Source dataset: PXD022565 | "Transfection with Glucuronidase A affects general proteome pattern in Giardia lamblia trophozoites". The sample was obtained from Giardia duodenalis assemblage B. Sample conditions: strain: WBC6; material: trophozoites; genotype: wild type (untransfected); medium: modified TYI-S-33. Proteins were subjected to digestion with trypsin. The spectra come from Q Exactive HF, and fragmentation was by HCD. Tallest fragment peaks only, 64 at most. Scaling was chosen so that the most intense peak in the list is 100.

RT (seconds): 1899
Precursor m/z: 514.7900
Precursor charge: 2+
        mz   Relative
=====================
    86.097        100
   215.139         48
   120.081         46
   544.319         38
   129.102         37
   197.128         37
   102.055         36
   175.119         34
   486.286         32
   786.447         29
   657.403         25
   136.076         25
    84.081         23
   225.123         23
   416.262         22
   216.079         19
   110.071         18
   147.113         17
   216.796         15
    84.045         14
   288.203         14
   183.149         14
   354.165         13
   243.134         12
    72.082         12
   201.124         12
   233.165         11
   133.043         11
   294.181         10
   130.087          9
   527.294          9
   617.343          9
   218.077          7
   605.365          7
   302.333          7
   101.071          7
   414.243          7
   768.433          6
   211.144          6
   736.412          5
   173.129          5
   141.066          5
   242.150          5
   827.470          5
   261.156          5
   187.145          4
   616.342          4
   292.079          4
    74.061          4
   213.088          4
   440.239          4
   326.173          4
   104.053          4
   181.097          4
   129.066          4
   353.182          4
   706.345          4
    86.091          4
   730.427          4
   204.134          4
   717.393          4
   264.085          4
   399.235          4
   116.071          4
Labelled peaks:
immonium E-H2O: 84.045
immonium L/I: 86.097
immonium Q: 101.071
a1: 102.055
y1: 175.119
a2: 215.139
b2-H2O: 225.123
int(LQ): 242.150
b2: 243.134
y2: 288.203
b3-H2O: 354.165
y3-NH3: 399.235
y3: 416.262
y4-NH3: 527.294
y4: 544.319
y5: 657.403
y6-H2O: 768.433
y6: 786.447
Candidate: ELELQQLR
Conf.: very strong, 99%
Mods: none
Monoisotopic mass: 1027.5662 Da
Mass error: -0.7 ppm
Backbone bonds with an ion: 6 of 7
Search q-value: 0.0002
Neutral mass: 1027.565 Da
Order not fixed by the main ion series: E1-L2